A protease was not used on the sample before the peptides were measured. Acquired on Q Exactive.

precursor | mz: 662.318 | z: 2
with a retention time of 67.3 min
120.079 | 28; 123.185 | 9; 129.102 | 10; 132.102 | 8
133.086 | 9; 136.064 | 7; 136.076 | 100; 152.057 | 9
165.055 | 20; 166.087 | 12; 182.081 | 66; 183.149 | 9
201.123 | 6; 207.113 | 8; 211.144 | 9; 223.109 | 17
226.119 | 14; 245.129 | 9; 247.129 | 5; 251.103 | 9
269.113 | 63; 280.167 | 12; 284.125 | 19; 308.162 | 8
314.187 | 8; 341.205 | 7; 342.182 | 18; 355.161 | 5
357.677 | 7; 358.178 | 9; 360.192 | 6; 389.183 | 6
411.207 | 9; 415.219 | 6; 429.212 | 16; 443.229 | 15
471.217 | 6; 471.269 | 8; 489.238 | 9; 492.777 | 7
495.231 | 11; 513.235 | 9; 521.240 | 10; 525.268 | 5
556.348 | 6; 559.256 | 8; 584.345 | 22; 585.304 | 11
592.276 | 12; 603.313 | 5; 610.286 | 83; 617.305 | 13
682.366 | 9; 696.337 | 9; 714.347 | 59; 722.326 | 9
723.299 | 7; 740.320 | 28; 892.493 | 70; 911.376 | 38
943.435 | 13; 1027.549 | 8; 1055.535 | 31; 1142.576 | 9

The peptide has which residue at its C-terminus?
That is tyrosine (Y).

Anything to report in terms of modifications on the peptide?
None.

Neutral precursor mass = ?
Using (m/z − 1.00728) × 2, the mass is 1322.621 Da.

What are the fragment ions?
136.076 -> Imm-Y, 610.286 -> y5, 182.081 -> y1, 269.113 -> y2, 714.347 -> b6, 120.079 -> Imm-F, 342.182 -> internal PPF, 429.212 -> internal PPFS, 226.119 -> internal PQ, 592.276 -> y5-H2O, 495.231 -> y4-H2O, 585.304 -> internal PVYPQ, 251.103 -> y2-H2O, 696.337 -> b6-H2O, 513.235 -> y4, 489.238 -> b4, 245.129 -> internal PF, 308.162 -> b3-H2O, 360.192 -> internal PVY, 389.183 -> internal YPQ

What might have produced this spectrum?
1. EPVYPQPPFSY (0.99)

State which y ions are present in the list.
y1, y2, y4 and y5.

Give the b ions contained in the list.
b4 and b6.

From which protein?
DNA polymerase alpha subunit B (POLA2, Q14181), residues 432 to 442.

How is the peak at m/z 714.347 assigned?
The annotation at m/z 714.347 is b6, which stands for the first 6 residues (EPVYPQ), charge 1+.